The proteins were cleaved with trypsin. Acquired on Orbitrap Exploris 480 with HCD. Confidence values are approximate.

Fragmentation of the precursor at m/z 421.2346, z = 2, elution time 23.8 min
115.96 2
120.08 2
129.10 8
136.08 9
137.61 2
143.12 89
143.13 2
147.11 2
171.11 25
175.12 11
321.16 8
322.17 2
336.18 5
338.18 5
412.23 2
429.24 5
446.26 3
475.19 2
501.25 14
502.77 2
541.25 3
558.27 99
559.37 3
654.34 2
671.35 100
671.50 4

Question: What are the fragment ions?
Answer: 136.08: imm. Y; 143.12: a2; 171.11: b2; 175.12: y1; 321.16: y2-17; 336.18: y5^2; 338.18: y2; 412.23: precursor-18^2; 501.25: y3; 558.27: y4; 671.35: y5

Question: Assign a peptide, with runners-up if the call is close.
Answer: GILGYYR [confident]

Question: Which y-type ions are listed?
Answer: y1, y2, y3, y4 and y5.

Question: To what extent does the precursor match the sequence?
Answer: The computed m/z is 421.2320; the error is therefore +6.2 ppm.

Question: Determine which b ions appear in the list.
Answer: b2.

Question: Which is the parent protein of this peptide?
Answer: GAF domain-containing protein (C3Y92_08350, A0A4P6HMN4, Solidesulfovibrio carbinolicus), residues 81 to 87.